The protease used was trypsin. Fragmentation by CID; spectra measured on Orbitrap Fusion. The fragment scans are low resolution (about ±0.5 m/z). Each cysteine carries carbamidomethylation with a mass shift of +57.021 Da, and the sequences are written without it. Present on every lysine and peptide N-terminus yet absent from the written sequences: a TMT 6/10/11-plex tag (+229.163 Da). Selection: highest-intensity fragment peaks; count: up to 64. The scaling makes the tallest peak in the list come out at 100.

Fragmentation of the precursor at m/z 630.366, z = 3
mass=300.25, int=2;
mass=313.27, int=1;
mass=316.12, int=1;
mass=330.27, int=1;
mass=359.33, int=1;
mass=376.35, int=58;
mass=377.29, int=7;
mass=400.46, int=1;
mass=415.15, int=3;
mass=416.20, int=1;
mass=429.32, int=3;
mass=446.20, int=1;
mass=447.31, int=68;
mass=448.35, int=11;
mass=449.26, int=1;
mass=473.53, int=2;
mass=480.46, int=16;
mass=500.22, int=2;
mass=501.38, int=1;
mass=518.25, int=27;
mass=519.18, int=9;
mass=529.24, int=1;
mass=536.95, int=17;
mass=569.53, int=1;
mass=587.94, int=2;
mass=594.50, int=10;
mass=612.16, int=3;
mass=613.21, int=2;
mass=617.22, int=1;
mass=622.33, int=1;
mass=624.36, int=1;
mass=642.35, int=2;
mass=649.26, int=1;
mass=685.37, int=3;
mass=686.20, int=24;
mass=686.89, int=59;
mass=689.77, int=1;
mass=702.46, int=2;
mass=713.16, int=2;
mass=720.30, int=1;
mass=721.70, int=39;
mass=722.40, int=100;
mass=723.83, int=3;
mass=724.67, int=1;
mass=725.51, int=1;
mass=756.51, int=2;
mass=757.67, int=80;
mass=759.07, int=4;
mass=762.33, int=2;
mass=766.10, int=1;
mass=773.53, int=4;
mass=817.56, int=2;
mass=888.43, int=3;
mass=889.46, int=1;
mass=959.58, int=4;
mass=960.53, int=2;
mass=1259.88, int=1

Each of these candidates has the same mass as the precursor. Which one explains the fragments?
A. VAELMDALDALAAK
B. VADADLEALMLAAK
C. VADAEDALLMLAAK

A fits best. Tally of matched b and y ions: 14 for A, 8 for B and 7 for C.

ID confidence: 0.99
Fragment matches:
376.35  y(1)
447.31  y(2)
518.25  y(3)
702.46  y(5)
773.53  b(5)
888.43  b(6)
959.58  b(7)
480.46  b(7)^2
536.95  b(8)^2
594.50  b(9)^2
686.20  b(11)^2
721.70  b(12)^2
757.67  b(13)^2
429.32  y(2)-18
377.29  y(1) 13C
448.35  y(2) 13C
519.18  y(3) 13C
889.46  b(6) 13C
960.53  b(7) 13C